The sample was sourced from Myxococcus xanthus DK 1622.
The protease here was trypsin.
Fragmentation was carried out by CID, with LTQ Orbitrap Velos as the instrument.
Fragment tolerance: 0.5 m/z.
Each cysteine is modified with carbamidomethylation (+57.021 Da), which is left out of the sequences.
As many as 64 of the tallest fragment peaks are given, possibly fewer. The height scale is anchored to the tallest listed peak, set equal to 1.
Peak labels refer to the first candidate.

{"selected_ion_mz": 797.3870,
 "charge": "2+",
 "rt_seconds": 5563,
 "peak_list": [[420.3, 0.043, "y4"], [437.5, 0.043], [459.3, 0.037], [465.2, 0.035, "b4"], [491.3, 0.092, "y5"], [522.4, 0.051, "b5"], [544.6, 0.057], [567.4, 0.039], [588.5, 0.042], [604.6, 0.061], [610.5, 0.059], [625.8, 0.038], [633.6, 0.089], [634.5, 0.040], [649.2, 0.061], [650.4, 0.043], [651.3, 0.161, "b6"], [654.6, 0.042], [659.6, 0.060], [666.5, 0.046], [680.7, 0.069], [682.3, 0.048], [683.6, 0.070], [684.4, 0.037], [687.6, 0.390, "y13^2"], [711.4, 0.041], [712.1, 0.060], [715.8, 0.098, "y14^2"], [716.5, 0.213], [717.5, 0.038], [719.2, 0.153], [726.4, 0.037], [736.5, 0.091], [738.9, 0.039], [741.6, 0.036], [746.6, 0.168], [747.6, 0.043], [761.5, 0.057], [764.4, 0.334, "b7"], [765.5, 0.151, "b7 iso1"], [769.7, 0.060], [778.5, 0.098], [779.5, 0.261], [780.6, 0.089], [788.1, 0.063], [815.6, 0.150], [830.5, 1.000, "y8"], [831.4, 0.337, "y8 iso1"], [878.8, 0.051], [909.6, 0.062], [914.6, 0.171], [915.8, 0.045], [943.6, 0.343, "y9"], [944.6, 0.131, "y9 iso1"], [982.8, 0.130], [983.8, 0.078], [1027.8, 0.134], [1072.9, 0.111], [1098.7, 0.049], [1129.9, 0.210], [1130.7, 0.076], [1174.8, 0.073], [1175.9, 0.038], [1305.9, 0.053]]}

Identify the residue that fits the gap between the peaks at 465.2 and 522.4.
The residue matching the gap of 57.2 is glycine (G), residue mass 57.0.

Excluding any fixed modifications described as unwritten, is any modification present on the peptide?
Modifications to report: none.

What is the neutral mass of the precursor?
1592.759 Da, which is the difference m/z − 1.00728 multiplied by 2.

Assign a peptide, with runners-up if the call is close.
YGPFGELPELAMGGR (0.99)